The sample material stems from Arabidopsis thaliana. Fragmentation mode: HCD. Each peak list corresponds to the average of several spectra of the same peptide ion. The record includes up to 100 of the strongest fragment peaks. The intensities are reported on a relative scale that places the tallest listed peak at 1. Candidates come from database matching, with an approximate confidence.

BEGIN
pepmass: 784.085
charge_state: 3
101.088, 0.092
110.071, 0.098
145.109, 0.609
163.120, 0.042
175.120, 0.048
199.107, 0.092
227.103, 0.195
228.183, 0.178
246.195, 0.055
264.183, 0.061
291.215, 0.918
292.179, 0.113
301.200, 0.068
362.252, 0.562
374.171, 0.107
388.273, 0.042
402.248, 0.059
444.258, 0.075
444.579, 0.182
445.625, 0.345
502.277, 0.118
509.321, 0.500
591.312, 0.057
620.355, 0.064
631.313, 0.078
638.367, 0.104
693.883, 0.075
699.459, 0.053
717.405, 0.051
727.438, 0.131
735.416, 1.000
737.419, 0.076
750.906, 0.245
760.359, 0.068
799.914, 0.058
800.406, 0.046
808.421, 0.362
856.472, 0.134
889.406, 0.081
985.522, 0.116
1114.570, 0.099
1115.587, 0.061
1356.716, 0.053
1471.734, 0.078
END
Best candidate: [iTRAQ4plex]-FYK[iTRAQ4plex]EEEK[iTRAQ4plex]NDPEFAK[iTRAQ4plex]
Match probability: 0.99
Also possible: none close
PTMs: an iTRAQ 4-plex tag on the N-terminus, an iTRAQ 4-plex tag on K3, an iTRAQ 4-plex tag on K7 and an iTRAQ 4-plex tag on K14
Molecular formula: C97[13C]12H164N22[15N]4O31
Theoretical neutral mass: 2349.2340 Da
Share of listed intensity explained: 76%
Bond coverage: 11 of 13
Ions assigned:
* 735.42 = y5+
* 291.22 = y1+
* 145.11 = tag ion
* 362.25 = y2+
* 509.32 = y3+
* 808.42 = b9++
* 750.91 = b8++
* 227.10 = int PE
* 727.44 = b3+
* 502.28 = int K[iTRAQ4plex]ND
* 985.52 = b5+
* 292.18 = b1+
* 374.17 = int PEF
* 638.37 = y4+
* 1114.57 = b6+
* 199.11 = int PE-CO
* 631.31 = int EK[iTRAQ4plex]ND
* 693.88 = b7++
* 620.36 = y4-H2O+
* 264.18 = a1+
* 1115.59 = b6+ isotope
* 402.25 = int K[iTRAQ4plex]E
* 799.91 = b9-NH3++
* 717.41 = y5-H2O+
* 800.41 = b9-NH3++ isotope